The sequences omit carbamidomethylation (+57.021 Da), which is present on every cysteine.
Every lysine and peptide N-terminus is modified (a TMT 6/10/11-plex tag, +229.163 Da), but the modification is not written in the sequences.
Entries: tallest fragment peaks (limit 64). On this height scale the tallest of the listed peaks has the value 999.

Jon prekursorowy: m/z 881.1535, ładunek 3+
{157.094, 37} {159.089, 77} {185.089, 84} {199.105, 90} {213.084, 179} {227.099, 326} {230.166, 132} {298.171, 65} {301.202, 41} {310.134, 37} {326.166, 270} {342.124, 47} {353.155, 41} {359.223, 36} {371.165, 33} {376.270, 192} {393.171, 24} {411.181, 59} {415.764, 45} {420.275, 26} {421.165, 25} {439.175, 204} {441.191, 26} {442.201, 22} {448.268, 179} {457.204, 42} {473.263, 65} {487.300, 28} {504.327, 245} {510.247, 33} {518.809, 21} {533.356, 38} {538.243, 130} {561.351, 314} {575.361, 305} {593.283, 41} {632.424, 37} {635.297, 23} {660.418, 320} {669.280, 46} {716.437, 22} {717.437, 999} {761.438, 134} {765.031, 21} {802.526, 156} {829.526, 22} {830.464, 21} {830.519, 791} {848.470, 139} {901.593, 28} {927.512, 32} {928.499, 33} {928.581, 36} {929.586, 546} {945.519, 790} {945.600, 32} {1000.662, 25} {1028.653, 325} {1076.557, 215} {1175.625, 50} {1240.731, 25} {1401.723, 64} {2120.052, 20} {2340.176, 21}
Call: AFLVGIVVPDPEVMPSWAQK, 99%
Mods: only the fixed ones; Molecular formula: C119[13C]8H199N25[15N]2O31S; Calculated monoisotopic mass: 2640.4755 Da; Precursor mass error: -13.9 ppm; Matched intensity: 94%; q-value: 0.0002; From protein: Long-chain-fatty-acid--CoA ligase 6 (Acsl6, Q91WC3); Organism: Mus musculus; Order not fixed by the main ion series: P9-D10, P11-E12
Peak labels: 717.437 = b(5) | 830.519 = b(6) | 945.519 = y(6) | 929.586 = b(7) | 227.099 = int PE | 1028.653 = b(8) | 660.418 = b(4) | 561.351 = b(3) | 575.361 = y(3) | 326.166 = int PEV | 504.327 = y(2) | 1076.557 = y(7) | 439.175 = int PDPE | 376.270 = y(1) | 213.084 = int PD | 448.268 = b(2) | 802.526 = a(6) | 848.470 = y(5) | 761.438 = y(4) | 230.166 = cleaved tag | 538.243 = int PDPEV | 199.105 = int PE-CO | 185.089 = int PS | 159.089 = W immonium | 473.263 = y(6)^2 | 1401.723 = y(10) | 1175.625 = y(8) | 342.124 = int DPE | 669.280 = int PDPEVM | 457.204 = int PEVM | 353.155 = int PSW-H2O | 301.202 = b(1) | 533.356 = a(3) | 157.094 = int VG | 310.134 = int PDP | 632.424 = a(4) | 371.165 = int PSW | 928.499 = y(6)-NH3 | 927.512 = y(6)-H2O | 487.300 = y(2)-NH3 | 901.593 = a(7) | 420.275 = a(2) | 441.191 = int DPEV | 1240.731 = b(10) | 1000.662 = a(8) | 442.201 = int PSWA | 830.464 = y(5)-H2O

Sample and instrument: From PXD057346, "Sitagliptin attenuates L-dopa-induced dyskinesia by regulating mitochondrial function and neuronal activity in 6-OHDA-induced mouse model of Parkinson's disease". The sample material stems from Mus musculus. Experimental condition: run type: fraction series; material: striatum; mixed conditions: vehicle + L-dopa and sitagliptin + L-dopa; fraction: fraction 05. The protein sample was treated with trypsin for digestion. Data were collected with HCD fragmentation on Orbitrap Exploris 240.